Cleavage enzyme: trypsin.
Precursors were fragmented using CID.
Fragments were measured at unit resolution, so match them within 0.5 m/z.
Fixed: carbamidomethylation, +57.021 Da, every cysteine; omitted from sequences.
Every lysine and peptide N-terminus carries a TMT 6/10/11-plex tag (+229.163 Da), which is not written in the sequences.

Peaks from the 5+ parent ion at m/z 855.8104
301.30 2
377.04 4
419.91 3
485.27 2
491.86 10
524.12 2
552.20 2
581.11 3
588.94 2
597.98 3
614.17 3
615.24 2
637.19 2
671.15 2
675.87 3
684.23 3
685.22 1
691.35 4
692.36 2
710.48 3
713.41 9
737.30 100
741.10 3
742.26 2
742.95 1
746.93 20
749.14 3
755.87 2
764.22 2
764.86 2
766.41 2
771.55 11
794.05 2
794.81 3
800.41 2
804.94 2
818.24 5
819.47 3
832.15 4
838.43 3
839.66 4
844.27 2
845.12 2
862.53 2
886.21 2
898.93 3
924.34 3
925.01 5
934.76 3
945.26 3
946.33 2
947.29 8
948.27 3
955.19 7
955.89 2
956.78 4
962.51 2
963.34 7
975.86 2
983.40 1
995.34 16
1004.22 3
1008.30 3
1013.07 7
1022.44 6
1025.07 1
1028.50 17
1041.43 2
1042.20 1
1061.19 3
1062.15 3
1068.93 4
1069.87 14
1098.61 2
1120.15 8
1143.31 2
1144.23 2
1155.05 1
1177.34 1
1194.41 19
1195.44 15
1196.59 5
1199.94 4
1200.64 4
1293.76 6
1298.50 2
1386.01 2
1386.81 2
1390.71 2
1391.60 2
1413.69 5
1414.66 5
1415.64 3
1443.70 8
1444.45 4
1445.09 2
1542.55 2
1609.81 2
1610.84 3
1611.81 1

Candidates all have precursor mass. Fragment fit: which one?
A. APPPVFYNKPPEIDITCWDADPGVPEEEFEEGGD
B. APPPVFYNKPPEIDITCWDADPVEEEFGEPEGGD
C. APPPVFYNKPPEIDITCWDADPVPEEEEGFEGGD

Option C.

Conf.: near certain, 99%
Annotation: 377.04 (y(4)), 524.12 (y(5)), 581.11 (y(6)), 1194.41 (y(11)), 691.35 (b(5)), 838.43 (b(6)), 737.30 (b(9)++), 1098.61 (b(8)-NH3), 692.36 (b(5) 13C), 1195.44 (y(11) 13C)